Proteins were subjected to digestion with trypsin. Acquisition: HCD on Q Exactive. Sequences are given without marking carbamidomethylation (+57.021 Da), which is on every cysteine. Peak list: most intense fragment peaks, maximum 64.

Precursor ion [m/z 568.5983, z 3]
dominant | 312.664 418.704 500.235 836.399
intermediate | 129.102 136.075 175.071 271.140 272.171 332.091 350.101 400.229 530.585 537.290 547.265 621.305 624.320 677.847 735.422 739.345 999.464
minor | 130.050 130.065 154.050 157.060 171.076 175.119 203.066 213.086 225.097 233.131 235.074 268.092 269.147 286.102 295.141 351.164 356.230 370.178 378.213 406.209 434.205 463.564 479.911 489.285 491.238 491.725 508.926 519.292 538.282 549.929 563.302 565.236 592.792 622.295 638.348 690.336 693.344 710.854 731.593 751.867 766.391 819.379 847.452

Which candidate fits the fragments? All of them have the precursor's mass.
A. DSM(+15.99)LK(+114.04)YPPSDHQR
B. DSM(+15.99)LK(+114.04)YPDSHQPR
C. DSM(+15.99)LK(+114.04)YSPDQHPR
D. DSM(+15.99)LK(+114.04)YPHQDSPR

Option B: DSM(+15.99)LK(+114.04)YPDSHQPR. Matched b and y fragment ions: 11 for A, 17 for B, 12 for C and 12 for D.

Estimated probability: 0.99
Ion assignments: 136.08 -> Y immonium; 175.07 -> a2; 175.12 -> y1; 203.07 -> b2; 213.09 -> internal PD; 225.10 -> internal SH; 235.07 -> internal SM(+15.99); 269.15 -> y4^2; 272.17 -> y2; 286.10 -> b3-CH4SO; 312.66 -> y5^2; 332.09 -> b3-H2O; 350.10 -> b3; 356.23 -> internal LK(+114.04); 370.18 -> y6^2; 378.21 -> internal K(+114.04)Y-CO; 400.23 -> y3; 406.21 -> internal K(+114.04)Y; 418.70 -> y7^2; 491.73 -> y8-NH3^2; 500.24 -> y8^2; 519.29 -> internal LK(+114.04)Y; 537.29 -> y4; 547.27 -> prec-CH4SO^3; 565.24 -> internal PDSHQ; 621.31 -> y9^2; 624.32 -> y5; 677.85 -> y10^2; 739.35 -> y6; 819.38 -> y7-NH3; 836.40 -> y7; 999.46 -> y8